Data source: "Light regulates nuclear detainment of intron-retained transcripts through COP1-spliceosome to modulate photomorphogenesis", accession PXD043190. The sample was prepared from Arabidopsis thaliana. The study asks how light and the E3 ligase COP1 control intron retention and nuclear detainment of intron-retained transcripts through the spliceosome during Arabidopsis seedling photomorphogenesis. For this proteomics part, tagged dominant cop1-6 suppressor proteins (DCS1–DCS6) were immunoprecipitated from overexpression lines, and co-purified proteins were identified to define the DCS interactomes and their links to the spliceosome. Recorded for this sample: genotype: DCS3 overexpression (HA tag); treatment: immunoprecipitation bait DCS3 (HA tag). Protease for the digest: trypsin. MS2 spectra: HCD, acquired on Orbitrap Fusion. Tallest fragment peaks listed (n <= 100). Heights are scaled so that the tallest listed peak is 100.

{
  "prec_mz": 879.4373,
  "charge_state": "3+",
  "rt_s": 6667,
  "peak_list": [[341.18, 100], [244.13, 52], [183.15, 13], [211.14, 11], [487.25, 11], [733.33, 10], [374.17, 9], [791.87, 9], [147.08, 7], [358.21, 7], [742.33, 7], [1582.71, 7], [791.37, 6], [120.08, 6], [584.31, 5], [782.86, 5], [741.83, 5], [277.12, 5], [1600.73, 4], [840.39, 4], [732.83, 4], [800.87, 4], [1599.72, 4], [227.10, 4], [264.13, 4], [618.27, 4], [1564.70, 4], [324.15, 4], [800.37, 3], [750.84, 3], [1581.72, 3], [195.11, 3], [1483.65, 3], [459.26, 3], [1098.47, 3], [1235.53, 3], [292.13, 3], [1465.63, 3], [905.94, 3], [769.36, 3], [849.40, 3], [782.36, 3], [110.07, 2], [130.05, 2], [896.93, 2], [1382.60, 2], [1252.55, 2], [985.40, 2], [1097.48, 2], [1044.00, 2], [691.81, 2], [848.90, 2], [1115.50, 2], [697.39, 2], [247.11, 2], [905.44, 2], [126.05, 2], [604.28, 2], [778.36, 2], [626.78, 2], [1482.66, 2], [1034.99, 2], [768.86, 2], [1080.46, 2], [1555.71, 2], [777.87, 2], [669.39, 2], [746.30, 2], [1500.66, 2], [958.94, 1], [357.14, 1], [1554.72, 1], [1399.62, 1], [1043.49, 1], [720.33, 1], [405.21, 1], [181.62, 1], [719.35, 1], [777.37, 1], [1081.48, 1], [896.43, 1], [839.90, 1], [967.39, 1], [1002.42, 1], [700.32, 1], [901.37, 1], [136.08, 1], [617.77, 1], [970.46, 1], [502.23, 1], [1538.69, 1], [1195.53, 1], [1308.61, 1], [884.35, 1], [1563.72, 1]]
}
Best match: QYIDEDHTLHFTVPIFEPLPPQ
Match confidence: 0.99
Close rivals: none
Modified residues: none; Molecular formula: C124H178N28O36; Precursor mass error: -2.2 ppm; Intensity explained: 85%; Bonds covered: 15 of 21; Termini: one end was not made by the enzyme; Order not fixed by the main ion series: Q1-Y2, D4-H7, F16-E17, P18-L19
Identified fragments: 147.08 y1, 244.13 y2, 341.18 y3, 292.13 b2, 405.21 b3, 901.37 b7, 1002.42 b8, 1115.50 b9, 1252.55 b10, 626.78 b10++, 1399.62 b11, 700.32 b11++, 1500.66 b12, 750.84 b12++, 1599.72 b13, 800.37 b13++, 848.90 b14++, 905.44 b15++, 1043.49 b17++, 130.05 y1-NH3, 227.10 y2-NH3, 324.15 y3-NH3, 502.23 b4-H2O, 746.30 b6-H2O, 884.35 b7-NH3, 985.40 b8-NH3, 1097.48 b9-H2O, 1098.47 b9-NH3, 1235.53 b10-NH3, 617.77 b10-H2O++, 618.27 b10-NH3++, 1382.60 b11-NH3, 691.81 b11-NH3++, 1482.66 b12-H2O, 1483.65 b12-NH3, 741.83 b12-H2O++, 742.33 b12-NH3++, 1581.72 b13-H2O, 1582.71 b13-NH3, 791.37 b13-H2O++, 791.87 b13-NH3++, 839.90 b14-H2O++, 840.39 b14-NH3++, 896.43 b15-H2O++, 896.93 b15-NH3++, 970.46 b16-NH3++, 1034.99 b17-NH3++, 264.13 a2, 183.15 PI-CO internal, 195.11 PP internal, 211.14 PI internal, 277.12 FE internal, 358.21 PIF internal, 374.17 FEP internal, 487.25 PIFE internal, 584.31 PIFEP internal, 697.39 PIFEPL internal, 110.07 imm. H, 120.08 imm. F, 136.08 imm. Y, 800.87 b13++ M+1, 849.40 b14++ M+1, 905.94 b15++ M+1, 1044.00 b17++ M+1, 1600.73 b13 M+1